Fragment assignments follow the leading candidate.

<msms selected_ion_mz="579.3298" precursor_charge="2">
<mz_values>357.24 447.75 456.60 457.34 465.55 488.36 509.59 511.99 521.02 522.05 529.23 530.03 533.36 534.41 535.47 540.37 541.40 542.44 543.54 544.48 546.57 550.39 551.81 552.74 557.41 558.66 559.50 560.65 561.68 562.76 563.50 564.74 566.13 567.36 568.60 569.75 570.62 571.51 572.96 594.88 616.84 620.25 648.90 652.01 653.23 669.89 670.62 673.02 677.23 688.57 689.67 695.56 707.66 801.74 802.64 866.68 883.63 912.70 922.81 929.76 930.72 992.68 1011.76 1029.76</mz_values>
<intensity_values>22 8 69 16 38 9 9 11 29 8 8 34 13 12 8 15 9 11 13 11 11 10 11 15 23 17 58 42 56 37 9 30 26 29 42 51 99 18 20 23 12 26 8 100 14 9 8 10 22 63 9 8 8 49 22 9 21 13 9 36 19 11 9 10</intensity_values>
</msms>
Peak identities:
- 559.50: y5+
- 688.57: y6+
- 801.74: y7+
- 929.76: y8+
- 465.55: y8++
- 530.03: y9++
- 357.24: b3+
- 883.63: b8+
- 1011.76: b9+
- 542.44: y5-NH3+
- 912.70: y8-NH3+
- 570.62: prec-H2O++
- 689.67: y6+ iso1
- 802.64: y7+ iso1
- 930.72: y8+ iso1
Top hit: VEQLEGNLKK
Estimated probability: 99%
Mods: none; Molecular formula: C50H88N14O17; Precursor error: -0.1 ppm; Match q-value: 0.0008; Observed mass: 1156.645 Da; Order taken from the database: G6-L8

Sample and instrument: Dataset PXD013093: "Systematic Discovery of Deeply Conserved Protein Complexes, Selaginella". The sample was prepared from Selaginella moellendorffii. Conditions of this sample: run type: fraction series; material: green tissue; extract: native protein extract, size exclusion chromatography; fraction: SEC fraction 04. Digestion of the proteins employed trypsin. The data come from Orbitrap Fusion Lumos. Expect fragment mass errors of up to 0.5 m/z.